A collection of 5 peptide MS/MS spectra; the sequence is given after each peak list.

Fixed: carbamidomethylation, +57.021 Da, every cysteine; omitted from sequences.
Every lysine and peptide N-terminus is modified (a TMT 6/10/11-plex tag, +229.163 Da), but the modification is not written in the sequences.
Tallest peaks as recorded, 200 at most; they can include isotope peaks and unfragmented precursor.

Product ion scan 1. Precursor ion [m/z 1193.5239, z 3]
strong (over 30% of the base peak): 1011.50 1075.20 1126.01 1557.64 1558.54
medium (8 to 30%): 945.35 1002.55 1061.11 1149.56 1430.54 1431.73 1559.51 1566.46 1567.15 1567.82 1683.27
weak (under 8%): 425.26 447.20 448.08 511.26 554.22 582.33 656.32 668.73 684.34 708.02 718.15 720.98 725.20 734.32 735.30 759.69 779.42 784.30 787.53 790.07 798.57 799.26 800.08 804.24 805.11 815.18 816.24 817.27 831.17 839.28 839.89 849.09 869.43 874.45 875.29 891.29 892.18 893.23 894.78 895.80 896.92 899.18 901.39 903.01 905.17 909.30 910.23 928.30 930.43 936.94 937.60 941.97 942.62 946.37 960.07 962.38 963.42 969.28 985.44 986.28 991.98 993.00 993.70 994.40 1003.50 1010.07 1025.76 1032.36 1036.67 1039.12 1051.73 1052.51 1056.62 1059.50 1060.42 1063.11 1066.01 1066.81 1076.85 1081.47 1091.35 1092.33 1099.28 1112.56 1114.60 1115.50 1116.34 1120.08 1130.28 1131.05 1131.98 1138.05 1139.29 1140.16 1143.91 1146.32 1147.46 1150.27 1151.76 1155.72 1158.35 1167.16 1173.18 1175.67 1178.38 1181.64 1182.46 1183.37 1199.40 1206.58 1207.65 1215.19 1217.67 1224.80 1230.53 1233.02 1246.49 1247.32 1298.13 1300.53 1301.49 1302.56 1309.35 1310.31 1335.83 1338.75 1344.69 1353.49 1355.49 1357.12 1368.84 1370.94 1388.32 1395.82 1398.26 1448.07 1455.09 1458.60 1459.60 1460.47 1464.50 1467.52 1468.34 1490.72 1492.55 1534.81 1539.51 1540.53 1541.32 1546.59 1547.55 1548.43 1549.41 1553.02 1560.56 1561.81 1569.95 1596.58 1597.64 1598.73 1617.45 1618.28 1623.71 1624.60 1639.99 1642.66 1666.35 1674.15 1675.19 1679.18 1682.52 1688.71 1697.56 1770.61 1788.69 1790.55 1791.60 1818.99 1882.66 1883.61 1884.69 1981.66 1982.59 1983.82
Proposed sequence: ELQALDSEDAEPNFDEDGQDEYNELHMPV
Confidence in the match: very likely
Formula: C149[13C]4H225N36[15N]O60S | Bond coverage: 4 of 28 | From protein: Anion exchange protein 3 (Slc4a3, P16283)
Assignments: 582.33 = b3-H2O, 1002.55 = y8, 1003.50 = y8+i, 1075.20 = y18^2, 1115.50 = b8, 1116.34 = b8+i, 1430.54 = b11, 1617.45 = b26^2

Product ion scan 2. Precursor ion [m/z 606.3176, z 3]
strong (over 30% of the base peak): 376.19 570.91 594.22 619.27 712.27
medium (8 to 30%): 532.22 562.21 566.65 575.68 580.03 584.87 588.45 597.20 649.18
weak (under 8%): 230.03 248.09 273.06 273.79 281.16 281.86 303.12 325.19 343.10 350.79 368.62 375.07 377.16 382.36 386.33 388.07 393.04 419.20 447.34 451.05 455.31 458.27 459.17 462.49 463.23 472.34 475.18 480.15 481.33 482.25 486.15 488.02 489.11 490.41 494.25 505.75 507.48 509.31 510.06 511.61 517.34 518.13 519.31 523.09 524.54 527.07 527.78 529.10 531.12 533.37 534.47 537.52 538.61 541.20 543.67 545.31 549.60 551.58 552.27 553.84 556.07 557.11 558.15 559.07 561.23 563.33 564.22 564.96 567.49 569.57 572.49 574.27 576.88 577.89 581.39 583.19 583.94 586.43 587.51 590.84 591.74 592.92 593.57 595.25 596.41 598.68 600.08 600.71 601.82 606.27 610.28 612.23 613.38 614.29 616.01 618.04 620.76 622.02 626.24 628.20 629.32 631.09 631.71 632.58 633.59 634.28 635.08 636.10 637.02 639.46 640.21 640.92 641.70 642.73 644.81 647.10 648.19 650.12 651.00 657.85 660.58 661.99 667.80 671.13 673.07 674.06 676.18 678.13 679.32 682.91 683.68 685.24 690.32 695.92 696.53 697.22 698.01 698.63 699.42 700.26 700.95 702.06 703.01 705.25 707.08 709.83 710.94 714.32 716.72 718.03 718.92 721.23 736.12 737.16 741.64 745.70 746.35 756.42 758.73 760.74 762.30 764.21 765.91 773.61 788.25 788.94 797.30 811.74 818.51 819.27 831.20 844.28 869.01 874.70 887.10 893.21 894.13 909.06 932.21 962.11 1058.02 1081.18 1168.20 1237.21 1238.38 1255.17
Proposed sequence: EIYEESTSSWK
Confidence in the match: very likely
Formula: C76[13C]8H127N15[15N]2O27 | Bond coverage: 7 of 10 | From protein: Molybdopterin synthase catalytic subunit (Mocs2, Q9Z223)
Assignments: 376.19 = y1, 377.16 = y1+i, 532.22 = b7-H2O^2, 541.20 = b7^2, 562.21 = y2, 563.33 = y2+i, 575.68 = b8-H2O^2, 584.87 = b8^2, 591.74 = y8^2, 619.27 = b9-H2O^2, 628.20 = b9^2, 649.18 = y3, 650.12 = y3+i, 673.07 = y9^2, 712.27 = b10-H2O^2, 764.21 = b4

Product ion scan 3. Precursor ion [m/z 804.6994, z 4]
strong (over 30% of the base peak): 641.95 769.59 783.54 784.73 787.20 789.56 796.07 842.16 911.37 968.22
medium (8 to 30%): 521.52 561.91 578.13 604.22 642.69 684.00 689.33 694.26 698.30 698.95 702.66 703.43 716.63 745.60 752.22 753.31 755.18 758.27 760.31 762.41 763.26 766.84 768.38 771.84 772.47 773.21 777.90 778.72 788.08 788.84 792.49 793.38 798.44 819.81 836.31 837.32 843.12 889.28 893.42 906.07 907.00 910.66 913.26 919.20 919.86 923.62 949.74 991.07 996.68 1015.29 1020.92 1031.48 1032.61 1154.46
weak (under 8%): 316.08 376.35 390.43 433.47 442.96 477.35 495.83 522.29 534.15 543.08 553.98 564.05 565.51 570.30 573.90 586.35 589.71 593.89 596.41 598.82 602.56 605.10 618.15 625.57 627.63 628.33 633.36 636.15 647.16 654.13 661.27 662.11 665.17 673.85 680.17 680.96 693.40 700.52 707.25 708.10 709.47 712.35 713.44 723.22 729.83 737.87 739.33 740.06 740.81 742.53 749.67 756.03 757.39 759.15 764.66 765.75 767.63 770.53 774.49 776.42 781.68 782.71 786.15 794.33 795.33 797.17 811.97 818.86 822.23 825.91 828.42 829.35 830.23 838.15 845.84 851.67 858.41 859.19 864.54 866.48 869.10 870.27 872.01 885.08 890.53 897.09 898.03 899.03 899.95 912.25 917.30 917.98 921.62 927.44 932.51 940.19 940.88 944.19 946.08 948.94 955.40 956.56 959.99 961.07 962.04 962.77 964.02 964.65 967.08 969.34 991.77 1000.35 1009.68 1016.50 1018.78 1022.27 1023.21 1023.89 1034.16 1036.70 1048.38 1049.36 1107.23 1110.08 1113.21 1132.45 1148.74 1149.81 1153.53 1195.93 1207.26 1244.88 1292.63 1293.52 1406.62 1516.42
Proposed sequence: FRPVPGSALQIFELCTQEQGKPVR
Confidence in the match: near certain
Formula: C139[13C]8H237N37[15N]2O39S | Bond coverage: 6 of 23 | From protein: eEF1A lysine and N-terminal methyltransferase (Mettl13, Q91YR5)
Assignments: 521.52 = b8^2, 578.13 = b9^2, 641.95 = b10^2, 716.63 = y10^2, 771.84 = b12^2, 837.32 = y12^2, 893.42 = b14^2, 911.37 = y13^2, 1031.48 = y15^2

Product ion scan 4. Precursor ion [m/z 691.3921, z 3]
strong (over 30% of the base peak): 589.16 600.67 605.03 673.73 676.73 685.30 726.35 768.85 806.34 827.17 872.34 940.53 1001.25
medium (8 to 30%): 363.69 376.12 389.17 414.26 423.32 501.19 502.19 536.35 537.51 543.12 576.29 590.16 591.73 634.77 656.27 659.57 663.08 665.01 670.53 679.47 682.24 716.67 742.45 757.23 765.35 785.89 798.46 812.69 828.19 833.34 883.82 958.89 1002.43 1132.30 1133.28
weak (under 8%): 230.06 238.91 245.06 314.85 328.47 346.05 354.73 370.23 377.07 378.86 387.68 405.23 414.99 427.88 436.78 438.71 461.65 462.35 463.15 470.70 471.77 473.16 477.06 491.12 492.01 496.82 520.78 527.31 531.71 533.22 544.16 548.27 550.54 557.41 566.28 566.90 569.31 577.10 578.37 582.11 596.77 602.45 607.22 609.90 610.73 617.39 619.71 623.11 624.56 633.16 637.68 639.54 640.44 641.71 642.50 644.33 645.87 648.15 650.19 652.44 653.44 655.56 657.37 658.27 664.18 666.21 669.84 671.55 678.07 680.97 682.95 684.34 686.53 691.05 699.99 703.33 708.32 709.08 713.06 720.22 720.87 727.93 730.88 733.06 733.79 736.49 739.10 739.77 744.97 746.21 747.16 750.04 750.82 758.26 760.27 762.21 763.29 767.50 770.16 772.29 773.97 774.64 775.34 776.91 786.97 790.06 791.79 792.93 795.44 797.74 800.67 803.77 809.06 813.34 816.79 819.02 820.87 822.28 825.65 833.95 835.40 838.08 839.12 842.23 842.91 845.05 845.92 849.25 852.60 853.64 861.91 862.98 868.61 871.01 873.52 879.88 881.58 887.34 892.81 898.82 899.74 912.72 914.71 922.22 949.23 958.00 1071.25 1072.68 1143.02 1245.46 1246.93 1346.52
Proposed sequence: VTIITDEMLTHSITLR
Confidence in the match: near certain
Formula: C88[13C]4H159N22[15N]O28S | Bond coverage: 11 of 15 | From protein: Cadherin EGF LAG seven-pass G-type receptor 2 (Celsr2, Q9R0M0)
Assignments: 363.69 = y6^2, 389.17 = y3, 414.26 = y7^2, 501.19 = b7^2, 502.19 = y4, 536.35 = y9^2, 543.12 = b3, 544.16 = b3+i, 589.16 = y5, 590.16 = y5+i, 591.73 = y10-H2O^2, 600.67 = y10^2, 656.27 = b4, 657.37 = b4+i, 673.73 = b10^2, 685.30 = p-H2O^3, 726.35 = y6, 742.45 = b11^2, 757.23 = b5, 758.26 = b5+i, 765.35 = y13^2, 785.89 = b12^2, 827.17 = y7, 828.19 = y7+i, 833.34 = b13-H2O^2, 872.34 = b6 or y15^2, 883.82 = b14-H2O^2, 940.53 = y8, 1001.25 = b7, 1002.43 = b7+i, 1132.30 = b8, 1133.28 = b8+i, 1245.46 = b9, 1346.52 = b10

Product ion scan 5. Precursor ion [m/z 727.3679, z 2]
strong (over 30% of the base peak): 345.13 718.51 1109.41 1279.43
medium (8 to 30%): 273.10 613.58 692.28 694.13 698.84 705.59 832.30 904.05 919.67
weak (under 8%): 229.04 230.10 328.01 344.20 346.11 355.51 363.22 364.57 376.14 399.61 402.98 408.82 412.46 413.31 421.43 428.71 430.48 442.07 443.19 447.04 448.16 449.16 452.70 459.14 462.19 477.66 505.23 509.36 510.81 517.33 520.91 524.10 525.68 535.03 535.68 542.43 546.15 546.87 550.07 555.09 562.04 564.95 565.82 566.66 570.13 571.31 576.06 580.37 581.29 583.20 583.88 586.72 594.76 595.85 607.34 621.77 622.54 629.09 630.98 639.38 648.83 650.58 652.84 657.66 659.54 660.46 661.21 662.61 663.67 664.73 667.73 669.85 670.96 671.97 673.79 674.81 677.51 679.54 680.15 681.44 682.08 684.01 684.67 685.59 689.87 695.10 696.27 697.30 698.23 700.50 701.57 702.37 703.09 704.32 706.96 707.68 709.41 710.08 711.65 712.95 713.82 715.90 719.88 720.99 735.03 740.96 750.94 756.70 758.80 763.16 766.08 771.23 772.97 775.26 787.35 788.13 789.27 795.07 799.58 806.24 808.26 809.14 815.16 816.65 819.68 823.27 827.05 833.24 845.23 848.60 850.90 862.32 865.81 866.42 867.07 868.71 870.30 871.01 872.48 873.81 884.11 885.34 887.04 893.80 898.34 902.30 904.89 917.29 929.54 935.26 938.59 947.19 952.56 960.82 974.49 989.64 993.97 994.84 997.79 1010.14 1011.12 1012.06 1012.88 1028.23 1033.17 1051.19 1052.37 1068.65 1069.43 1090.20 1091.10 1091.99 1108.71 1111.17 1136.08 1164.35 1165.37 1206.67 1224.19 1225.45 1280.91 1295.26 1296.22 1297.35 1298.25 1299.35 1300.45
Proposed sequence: DPQGNYFIDR
Confidence in the match: near certain
Formula: C62[13C]4H97N16[15N]O20 | Bond coverage: 6 of 9 | From protein: BTB/POZ domain-containing protein KCTD6 (Kctd6, Q8BNL5)
Assignments: 273.10 = y2-NH3, 345.13 = b1, 550.07 = y4, 555.09 = y9^2, 570.13 = b3, 571.31 = b3+i, 718.51 = p-H2O^2, 884.11 = y7, 904.05 = b6, 904.89 = b6+i, 1051.19 = b7, 1052.37 = b7+i, 1109.41 = y9, 1164.35 = b8, 1165.37 = b8+i, 1279.43 = b9

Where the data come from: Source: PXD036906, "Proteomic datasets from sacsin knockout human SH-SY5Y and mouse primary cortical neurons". Sample species: Mus musculus. The proteins had been digested by trypsin. Note that fragmentation was by CID. Fragment m/z values are accurate only to about 0.5.